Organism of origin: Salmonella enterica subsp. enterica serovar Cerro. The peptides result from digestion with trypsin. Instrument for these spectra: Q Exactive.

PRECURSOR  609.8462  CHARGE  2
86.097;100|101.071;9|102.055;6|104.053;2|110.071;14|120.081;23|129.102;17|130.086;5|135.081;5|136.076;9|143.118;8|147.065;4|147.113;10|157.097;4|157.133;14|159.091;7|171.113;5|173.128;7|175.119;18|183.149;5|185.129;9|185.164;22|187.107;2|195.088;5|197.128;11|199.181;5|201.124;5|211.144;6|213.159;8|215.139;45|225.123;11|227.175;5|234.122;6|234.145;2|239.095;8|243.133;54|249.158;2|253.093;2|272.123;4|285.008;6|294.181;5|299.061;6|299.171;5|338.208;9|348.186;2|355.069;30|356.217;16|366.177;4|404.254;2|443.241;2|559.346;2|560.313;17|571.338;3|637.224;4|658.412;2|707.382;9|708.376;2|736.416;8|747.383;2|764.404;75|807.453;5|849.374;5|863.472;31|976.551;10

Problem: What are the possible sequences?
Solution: ELLVGFGTQVR (prob. 99%)

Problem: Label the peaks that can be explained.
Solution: 175.119 [y1 +R], 560.313 [y5], 707.382 [y6 +F], 764.404 [y7 +G], 863.472 [y8 +V], 976.551 [y9 +L], 243.133 [b2 +EL], 356.217 [b3 +L], 747.383 [y7-NH3], 225.123 [b2-H2O], 338.208 [b3-H2O], 102.055 [a1], 215.139 [a2], 129.102 [int(VG-CO)], 157.097 [int(VG)], 185.164 [int(LV-CO)], 199.181 [int(LL-CO)], 213.159 [int(LV)], 227.175 [int(LL)], 86.097 [Imm-L/I], 101.071 [Imm-Q], 120.081 [Imm-F]

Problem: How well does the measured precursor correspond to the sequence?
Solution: From the calculated m/z, 609.8457, an error of +0.8 ppm follows.

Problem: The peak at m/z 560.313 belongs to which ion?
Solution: m/z 560.313 is labelled y5, which refers to the last 5 residues (GTQVR), charge 1+.

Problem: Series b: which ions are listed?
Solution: b2 and b3.